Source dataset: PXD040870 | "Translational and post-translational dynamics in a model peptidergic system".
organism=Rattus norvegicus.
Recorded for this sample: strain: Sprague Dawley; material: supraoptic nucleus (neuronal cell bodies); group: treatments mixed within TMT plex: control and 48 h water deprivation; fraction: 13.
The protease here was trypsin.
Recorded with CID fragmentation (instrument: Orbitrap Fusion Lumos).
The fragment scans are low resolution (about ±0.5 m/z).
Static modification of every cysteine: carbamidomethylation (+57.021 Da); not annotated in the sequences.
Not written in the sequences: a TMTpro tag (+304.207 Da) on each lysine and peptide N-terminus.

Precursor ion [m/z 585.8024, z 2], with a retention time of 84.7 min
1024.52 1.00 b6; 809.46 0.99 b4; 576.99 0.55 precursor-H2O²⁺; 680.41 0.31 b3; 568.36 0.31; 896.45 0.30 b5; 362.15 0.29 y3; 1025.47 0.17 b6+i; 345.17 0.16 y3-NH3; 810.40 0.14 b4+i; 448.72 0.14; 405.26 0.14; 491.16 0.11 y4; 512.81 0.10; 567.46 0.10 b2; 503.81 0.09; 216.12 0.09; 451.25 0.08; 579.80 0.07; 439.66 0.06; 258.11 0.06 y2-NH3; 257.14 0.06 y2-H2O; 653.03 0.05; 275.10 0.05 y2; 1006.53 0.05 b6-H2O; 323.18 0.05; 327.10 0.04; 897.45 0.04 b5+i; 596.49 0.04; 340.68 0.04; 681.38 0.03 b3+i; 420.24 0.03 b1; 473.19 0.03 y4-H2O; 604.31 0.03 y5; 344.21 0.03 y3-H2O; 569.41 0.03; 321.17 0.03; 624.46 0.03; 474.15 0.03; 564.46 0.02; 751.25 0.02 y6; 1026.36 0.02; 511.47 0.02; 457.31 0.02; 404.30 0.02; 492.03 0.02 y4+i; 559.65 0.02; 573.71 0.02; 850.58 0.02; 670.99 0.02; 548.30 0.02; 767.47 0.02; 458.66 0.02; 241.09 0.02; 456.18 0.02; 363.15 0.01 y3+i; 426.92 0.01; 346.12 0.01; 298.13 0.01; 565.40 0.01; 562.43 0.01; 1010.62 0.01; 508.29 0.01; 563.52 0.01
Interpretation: DFLESQQ [very strong]
Modified residues: only the fixed ones
Chemical formula: C45[13C]7H80N10[15N]2O18
Monoisotopic mass: 1169.5889 Da
Error: +1.1 ppm
Explained intensity: 72%
Backbone bonds with an ion: 6 of 6
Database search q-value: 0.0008
Protein's organism: Rattus norvegicus
Order not shown by the fragments: none